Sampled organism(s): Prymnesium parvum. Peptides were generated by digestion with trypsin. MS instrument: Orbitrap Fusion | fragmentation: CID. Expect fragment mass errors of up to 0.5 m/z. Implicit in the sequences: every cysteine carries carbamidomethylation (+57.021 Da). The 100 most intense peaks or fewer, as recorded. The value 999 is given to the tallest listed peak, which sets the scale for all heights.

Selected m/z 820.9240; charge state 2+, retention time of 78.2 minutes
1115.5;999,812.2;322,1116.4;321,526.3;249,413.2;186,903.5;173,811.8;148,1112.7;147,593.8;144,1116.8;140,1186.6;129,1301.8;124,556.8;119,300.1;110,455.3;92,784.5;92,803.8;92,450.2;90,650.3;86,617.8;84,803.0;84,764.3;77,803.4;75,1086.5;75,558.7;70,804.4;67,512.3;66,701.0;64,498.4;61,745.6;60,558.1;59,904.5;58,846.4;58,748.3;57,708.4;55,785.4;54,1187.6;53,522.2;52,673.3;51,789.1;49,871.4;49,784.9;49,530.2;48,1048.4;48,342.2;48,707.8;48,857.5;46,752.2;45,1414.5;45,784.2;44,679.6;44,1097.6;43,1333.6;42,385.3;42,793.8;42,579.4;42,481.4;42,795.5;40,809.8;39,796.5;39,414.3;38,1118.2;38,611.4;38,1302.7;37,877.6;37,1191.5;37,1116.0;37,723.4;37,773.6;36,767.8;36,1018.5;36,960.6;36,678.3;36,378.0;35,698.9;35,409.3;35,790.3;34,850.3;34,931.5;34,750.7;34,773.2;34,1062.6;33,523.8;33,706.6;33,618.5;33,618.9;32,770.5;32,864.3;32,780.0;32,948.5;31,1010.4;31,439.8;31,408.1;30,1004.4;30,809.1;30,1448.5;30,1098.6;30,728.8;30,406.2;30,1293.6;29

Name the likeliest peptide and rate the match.
LLLDAPDGPVAESTSR (99%)

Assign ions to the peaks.
m/z 1115.5: y11
m/z 812.2: prec-18(2+)
m/z 526.3: b5
m/z 903.5: y9
m/z 593.8: y12(2+)
m/z 1186.6: y12
m/z 1301.8: y13
m/z 455.3: b4
m/z 450.2: y4
m/z 650.3: y6
m/z 498.4: a5
m/z 904.5: y9 iso1
m/z 846.4: y8
m/z 1187.6: y12 iso1
m/z 1097.6: y11-18
m/z 795.5: b8
m/z 1302.7: y13 iso1
m/z 1018.5: y10
m/z 1062.6: b11

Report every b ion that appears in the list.
b4, b5, b8 and b11.

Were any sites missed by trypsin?
There are none.

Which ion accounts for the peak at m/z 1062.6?
m/z 1062.6 = b11; the first 11 residues (LLLDAPDGPVA), charge 1+.